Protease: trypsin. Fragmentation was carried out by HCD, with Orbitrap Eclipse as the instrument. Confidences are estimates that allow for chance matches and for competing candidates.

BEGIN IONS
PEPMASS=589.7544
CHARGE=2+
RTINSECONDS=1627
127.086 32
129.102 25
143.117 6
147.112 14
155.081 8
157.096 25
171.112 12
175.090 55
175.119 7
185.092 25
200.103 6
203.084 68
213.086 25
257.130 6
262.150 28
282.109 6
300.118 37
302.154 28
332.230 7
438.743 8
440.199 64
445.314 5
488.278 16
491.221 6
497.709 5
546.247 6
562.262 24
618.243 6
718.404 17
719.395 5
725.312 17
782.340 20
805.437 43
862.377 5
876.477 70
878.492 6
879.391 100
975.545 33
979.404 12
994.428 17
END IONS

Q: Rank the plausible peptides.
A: SPDPGYANDSR
Conf.: high

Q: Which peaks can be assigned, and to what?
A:
127.086	int(PG-CO)
155.081	int(PG)
157.096	a2+
175.119	y1+
185.092	b2+
213.086	int(PD)
262.150	y2+
282.109	b3-H2O+
300.118	b3+
440.199	y8++
491.221	y4+
497.709	y9++
546.247	y10++
562.262	y5+
725.312	y6+
782.340	y7+
862.377	y8-NH3+
879.391	y8+
994.428	y9+
Another precursor seems to contribute: AMVASGSELGKK, charge 2, m/z 589.31; its peaks: y1+ 147.112, b2+ 203.084, b3+ 302.154, y3+ 332.230, y4+ 445.314, y7+ 718.404, y8+ 805.437, y9+ 876.477, y10+ 975.545